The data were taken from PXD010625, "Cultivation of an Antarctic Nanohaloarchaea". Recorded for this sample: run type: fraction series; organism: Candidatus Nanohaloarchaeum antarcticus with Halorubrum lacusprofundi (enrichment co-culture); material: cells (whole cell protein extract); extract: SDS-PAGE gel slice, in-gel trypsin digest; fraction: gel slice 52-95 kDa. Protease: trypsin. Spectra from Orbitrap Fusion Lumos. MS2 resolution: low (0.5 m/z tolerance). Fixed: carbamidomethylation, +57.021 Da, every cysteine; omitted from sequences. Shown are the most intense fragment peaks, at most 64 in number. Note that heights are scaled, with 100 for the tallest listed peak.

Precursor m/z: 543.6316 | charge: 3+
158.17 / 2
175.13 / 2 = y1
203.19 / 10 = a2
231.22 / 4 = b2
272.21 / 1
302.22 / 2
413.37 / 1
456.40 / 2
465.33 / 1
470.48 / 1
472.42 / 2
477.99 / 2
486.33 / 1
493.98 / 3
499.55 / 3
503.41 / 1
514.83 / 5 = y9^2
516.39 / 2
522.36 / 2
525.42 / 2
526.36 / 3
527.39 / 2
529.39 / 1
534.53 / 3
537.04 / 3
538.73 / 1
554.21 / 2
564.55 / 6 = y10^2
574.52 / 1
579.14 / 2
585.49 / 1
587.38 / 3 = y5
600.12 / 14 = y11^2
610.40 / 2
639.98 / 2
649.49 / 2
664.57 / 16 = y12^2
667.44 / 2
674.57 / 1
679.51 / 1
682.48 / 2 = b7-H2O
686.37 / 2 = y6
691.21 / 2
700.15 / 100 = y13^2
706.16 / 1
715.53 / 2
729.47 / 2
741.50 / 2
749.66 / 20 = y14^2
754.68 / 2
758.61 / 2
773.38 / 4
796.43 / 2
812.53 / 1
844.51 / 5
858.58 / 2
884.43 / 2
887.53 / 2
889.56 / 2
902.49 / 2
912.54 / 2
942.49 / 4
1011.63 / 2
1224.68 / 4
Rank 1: MVAEAVVSRVPISDR
Chance of being right: 0.99
Mods: none | Precursor error: +0.9 ppm | Matched intensity: 64% | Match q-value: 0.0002